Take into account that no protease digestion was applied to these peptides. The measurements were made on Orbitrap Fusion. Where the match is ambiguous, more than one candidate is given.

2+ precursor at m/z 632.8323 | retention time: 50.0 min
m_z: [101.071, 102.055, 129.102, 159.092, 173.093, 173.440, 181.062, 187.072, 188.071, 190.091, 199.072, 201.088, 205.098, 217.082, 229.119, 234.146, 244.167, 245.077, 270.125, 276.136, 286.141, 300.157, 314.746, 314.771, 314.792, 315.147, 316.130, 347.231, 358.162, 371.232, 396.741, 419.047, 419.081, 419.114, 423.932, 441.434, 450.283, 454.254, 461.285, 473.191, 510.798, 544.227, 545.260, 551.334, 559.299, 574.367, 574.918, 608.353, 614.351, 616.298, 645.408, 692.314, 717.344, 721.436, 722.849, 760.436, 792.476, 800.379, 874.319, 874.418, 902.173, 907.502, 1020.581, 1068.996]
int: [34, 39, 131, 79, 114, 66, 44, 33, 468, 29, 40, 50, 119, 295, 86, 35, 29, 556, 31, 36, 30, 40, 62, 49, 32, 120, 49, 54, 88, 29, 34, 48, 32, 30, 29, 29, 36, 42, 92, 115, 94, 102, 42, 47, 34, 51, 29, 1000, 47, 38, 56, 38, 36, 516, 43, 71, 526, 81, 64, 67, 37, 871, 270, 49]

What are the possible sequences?
DELDAIGTKRF
Match probability: 0.99

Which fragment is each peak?
ion	m/z
y5	608.35
y8	907.50
b2	245.08
y7	792.48
y6	721.44
a2	217.08
y9	1020.58
b4	473.19
b5	544.23
y9++	510.80
b3	358.16
internal-LD	229.12
y4	551.33
y8++	454.25
internal-LDA	300.16
Imm-E	102.06
y3	450.28
y7++	396.74
internal-DA	187.07

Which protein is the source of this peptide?
26S proteasome regulatory subunit 6A (PSMC3, P17980), residues 286 to 296.

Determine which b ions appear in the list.
b2, b3, b4 and b5.

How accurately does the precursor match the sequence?
The m/z calculates to 632.8302, so the error is +3.3 ppm.

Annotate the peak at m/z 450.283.
Assignment for m/z 450.283: y3, i.e. the last 3 residues (KRF), charge 1+.